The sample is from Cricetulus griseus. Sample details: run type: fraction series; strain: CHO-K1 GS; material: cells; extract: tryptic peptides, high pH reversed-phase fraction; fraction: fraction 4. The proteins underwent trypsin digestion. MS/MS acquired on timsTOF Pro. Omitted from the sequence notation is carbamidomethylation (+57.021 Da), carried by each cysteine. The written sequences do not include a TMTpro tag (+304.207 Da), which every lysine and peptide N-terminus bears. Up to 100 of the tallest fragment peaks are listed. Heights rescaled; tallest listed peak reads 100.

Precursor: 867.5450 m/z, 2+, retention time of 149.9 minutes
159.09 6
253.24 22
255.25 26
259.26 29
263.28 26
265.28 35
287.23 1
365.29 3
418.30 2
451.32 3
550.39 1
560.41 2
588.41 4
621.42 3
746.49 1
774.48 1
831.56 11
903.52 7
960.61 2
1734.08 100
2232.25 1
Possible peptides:
1. LGIWEPLAVK (strong)
PTMs: only the fixed ones
Chemical formula: C71[13C]14H138N14[15N]4O19
Share of listed intensity explained: 50%
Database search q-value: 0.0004
Taxon: Cricetulus griseus
Precursor neutral mass: 1733.075 Da
Cleavage: one end was not made by the enzyme
Order taken from the database: G2-I3, P6-L7
Peak annotations: 1734.08 = precursor; 831.56 = y5; 903.52 = b5; 159.09 = immonium W; 588.41 = b3; 451.32 = y1; 621.42 = y3; 960.61 = y6; 560.41 = a3; 418.30 = b1; 746.49 = a4; 774.48 = b4; 550.39 = y2